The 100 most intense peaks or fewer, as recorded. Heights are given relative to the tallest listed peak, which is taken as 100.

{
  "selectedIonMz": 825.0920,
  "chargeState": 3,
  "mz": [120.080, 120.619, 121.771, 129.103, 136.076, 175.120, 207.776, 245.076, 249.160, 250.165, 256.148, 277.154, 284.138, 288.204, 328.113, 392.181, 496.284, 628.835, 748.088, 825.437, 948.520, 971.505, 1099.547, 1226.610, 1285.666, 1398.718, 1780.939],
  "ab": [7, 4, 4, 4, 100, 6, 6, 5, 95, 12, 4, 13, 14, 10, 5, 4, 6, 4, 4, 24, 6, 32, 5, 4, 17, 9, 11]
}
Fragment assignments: y1 (175.120); y2 (288.204); y8 (971.505); y11 (1285.666); y15 (1780.939); b2 (277.154); b3 (392.181); a2 (249.160); internal DE (245.076); internal PW (284.138); immonium Y (136.076); a2 iso1 (250.165)
Peptide matches:
1. YIDETAPWVLAKDPAKEEELR: 0.90
Molecular formula: C112H173N27O36 | Calculated mass: 2472.2537 Da | Explained intensity: 77% | Bond coverage: 7 of 20 | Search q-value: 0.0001 | Source protein: Methionine--tRNA ligase (metG, P37465) | Position in protein: 437-457 | Species: Bacillus subtilis | Measured neutral mass: 2472.254 Da | Stretches of unproven order: Y1-I2, E4-A6, P7-L10, A11-D13, P14-E19

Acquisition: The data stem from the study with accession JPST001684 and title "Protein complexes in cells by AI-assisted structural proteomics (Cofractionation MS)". Derived from Bacillus subtilis subsp. subtilis str. 168. B. subtilis 168 cells crosslinked in cell with DSSO or untreated, lysed, native size-exclusion co-fractionation, trypsin digestion, C18 cleanup; label-free LC-MS/MS on Q Exactive HF with Ultimate 3000, 90 min gradient; MaxQuant peak lists. The proteins underwent trypsin digestion.